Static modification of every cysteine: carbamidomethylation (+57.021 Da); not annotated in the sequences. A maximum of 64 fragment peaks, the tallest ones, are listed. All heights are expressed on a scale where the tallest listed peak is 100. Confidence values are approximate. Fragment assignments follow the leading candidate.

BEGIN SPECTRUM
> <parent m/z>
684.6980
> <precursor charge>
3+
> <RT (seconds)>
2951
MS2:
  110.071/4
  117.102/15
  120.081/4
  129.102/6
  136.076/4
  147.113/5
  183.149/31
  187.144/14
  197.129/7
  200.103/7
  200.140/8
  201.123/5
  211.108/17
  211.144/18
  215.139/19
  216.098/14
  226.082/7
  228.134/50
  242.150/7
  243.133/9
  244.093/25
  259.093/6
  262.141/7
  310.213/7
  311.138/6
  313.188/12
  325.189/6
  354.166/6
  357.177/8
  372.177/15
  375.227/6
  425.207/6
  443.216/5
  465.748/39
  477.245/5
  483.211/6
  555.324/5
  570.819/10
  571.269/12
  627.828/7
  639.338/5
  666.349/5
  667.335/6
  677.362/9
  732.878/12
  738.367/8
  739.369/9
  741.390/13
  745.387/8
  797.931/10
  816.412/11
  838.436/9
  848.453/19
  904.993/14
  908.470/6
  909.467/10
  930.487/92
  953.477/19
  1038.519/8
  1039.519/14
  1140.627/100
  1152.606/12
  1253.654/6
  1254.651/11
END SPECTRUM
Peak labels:
930.49: b17-H2O²⁺
244.09: b2
848.45: y15²⁺
953.48: y8
216.10: a2
904.99: y16²⁺
741.39: y13²⁺
732.88: y13-NH3²⁺
816.41: y7
1254.65: y11
797.93: y14²⁺
677.36: y12²⁺
357.18: b3
745.39: y6
226.08: b2-H2O
627.83: y11²⁺
477.25: y8²⁺
110.07: immonium H
Plausible peptides:
#1 NELTIQVTSLHAALEQER (confident)
Formula: C87H146N26O31
Calculated monoisotopic mass: 2051.0647 Da
Error: +3.6 ppm
Matched intensity: 33%
Cleavages seen: 9 of 17
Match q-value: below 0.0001
Protein: G kinase-anchoring protein 1 (GKAP1, Q5VSY0)
Order taken from the database: N1-E2, T8-L10, A13-R18

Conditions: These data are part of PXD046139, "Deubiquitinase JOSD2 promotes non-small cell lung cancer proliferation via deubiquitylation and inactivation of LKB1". The biological source of the sample is Homo sapiens. Experimental condition: material: cell lysate affinity pull-down. Digestion was done with trypsin. Measured on Q Exactive Plus (HCD).